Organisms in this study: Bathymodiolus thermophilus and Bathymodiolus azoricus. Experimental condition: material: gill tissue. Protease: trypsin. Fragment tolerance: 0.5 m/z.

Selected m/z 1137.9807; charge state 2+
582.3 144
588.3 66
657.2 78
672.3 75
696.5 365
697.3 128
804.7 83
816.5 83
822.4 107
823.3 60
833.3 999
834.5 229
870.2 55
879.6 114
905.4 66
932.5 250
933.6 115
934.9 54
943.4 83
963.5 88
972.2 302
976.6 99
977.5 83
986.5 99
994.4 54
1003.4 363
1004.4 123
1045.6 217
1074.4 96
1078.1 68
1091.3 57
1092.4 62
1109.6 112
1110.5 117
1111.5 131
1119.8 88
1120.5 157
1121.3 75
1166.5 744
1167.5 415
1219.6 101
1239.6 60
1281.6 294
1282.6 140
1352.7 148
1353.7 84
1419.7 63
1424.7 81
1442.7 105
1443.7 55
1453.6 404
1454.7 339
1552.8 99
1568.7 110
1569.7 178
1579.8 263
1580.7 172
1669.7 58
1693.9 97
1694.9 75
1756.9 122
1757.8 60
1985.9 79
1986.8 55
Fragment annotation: 582.3 -> y4; 696.5 -> y5 +N; 833.3 -> y6 +H; 932.5 -> y7 +V; 1003.4 -> y8 +A; 1166.5 -> y9 +Y; 1281.6 -> y10 +D; 1352.7 -> y11 +A; 1453.6 -> y12 +T; 1568.7 -> y13 +D; 1669.7 -> y14 +T; 1756.9 -> y15 +S; 943.4 -> y16^2 +E; 972.2 -> y17^2 +G; 1045.6 -> y18^2 +F; 822.4 -> b9; 994.4 -> b11 +TA; 1109.6 -> b12 +D; 1442.7 -> b15 +YAV; 1579.8 -> b16 +H; 1693.9 -> b17 +N; 1985.9 -> b19 +YE; 816.5 -> y6-NH3; 986.5 -> y8-NH3; 588.3 -> b7-H2O; 905.4 -> b10-H2O; 976.6 -> b11-H2O; 1091.3 -> b12-H2O; 1092.4 -> b12-NH3; 1424.7 -> b15-H2O; 697.3 -> y5 iso1; 823.3 -> b9 iso1; 834.5 -> y6 iso1; 933.6 -> y7 iso1; 1004.4 -> y8 iso1; 1167.5 -> y9 iso1; 1282.6 -> y10 iso1; 1353.7 -> y11 iso1; 1443.7 -> b15 iso1; 1454.7 -> y12 iso1; 1580.7 -> b16 iso1; 1694.9 -> b17 iso1; 1757.8 -> y15 iso1; 1986.8 -> b19 iso1
Proposed peptide: GGAFGESTDTADYAVHNYEDR
Reliability: very strong
Alternative assignments: none
PTMs: none; Calculated mass: 2273.9461 Da; Precursor error: +0.3 ppm; Explained intensity: 81%; Precursor neutral mass: 2273.947 Da; Stretches of unproven order: G1-A3, Y18-E19, D20-R21